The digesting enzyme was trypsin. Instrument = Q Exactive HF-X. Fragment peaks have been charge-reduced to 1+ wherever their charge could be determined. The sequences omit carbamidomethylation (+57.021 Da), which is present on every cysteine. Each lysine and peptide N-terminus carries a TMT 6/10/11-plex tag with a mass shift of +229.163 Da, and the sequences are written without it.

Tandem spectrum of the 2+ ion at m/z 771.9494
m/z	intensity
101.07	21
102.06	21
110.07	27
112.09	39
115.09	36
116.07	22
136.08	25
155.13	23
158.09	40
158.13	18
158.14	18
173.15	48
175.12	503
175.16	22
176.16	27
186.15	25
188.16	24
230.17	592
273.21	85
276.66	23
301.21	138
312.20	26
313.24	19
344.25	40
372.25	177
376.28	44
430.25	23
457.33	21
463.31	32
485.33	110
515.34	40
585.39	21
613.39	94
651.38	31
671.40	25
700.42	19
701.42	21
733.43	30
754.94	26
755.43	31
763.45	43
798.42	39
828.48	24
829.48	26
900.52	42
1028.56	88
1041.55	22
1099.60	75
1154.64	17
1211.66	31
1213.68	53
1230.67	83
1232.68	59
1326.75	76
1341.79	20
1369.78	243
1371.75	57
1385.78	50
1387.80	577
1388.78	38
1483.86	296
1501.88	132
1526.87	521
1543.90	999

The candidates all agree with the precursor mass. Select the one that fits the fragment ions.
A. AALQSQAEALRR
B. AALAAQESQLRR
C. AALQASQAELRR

Select A (AALQSQAEALRR). For the b and y ions, the match counts are 10 for A, 5 for B and 6 for C.

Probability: 99%
Assignments:
101.07: immonium Q
102.06: immonium E
112.09: immonium R-NH3
158.09: y1-NH3+
175.12: y1+
230.17: tag ion
273.21: a1+
301.21: b1+
344.25: a2+
372.25: b2+
457.33: a3+
485.33: b3+
515.34: y4+
585.39: a4+
613.39: b4+
700.42: b5+
828.48: b6+
829.48: b6+ isotope
1028.56: b8+
1041.55: y9-NH3+
1099.60: b9+
1154.64: y10-NH3+